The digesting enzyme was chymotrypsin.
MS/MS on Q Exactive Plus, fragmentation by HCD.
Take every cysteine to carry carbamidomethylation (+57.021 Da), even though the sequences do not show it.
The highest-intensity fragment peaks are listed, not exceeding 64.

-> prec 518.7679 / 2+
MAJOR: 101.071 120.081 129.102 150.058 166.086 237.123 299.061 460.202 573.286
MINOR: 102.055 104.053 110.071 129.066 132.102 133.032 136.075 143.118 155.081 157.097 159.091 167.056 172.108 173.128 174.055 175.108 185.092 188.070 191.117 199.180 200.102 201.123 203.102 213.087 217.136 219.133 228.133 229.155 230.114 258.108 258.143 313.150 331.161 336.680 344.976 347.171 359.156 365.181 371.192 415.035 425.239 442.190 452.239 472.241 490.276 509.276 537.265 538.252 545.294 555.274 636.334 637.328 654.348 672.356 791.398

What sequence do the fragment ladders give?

The precursor ion at m/z 518.7679 carries charge 2+, so its neutral mass is 1035.521 Da.

Reading from the C-terminal end, the y series starts at water plus a proton (19.018):
y1 166.086: +147.068 = F
y2 237.123: +71.037 = A
y3 365.181: +128.058 = Q
Delta mass, final y ion to intact peptide (MH+): 671.35 = an unassigned stretch

The b ions, taken from the N-terminus, build up from a proton (1.007):
b2 203.102: +202.095 = possibly A + M, or T + T
b3 331.161: +128.059 = Q
b4 460.202: +129.041 = E
b5 573.286: +113.084 = L/I
b6 672.356: +99.070 = V
Difference between MH+ less water and the last b ion: 346.16 = an unassigned stretch

The steps fix [202.095]QELVQAF, where a mass stands for residues that they leave open. Leu and Ile weigh the same, so both are written L.

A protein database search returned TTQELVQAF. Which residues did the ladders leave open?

TT weighs 202.095, for the gap of 202.095.
Its calculated mass is 1035.524 Da, and the precursor gives 1035.521.

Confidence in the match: confident
Marked peaks: 101.07 -> imm(Q); 102.06 -> imm(E); 120.08 -> imm(F); 166.09 -> y1; 172.11 -> internal QA-CO; 175.11 -> a2; 185.09 -> b2-H2O; 200.10 -> internal QA; 203.10 -> b2; 228.13 -> internal VQ; 230.11 -> internal TQ; 237.12 -> y2; 258.11 -> internal QE; 313.15 -> b3-H2O; 331.16 -> b3; 347.17 -> y3-H2O; 359.16 -> internal TQE; 365.18 -> y3; 371.19 -> internal QEL; 442.19 -> b4-H2O; 460.20 -> b4; 472.24 -> internal TQEL; 545.29 -> a5; 555.27 -> b5-H2O; 573.29 -> b5; 654.35 -> b6-H2O; 672.36 -> b6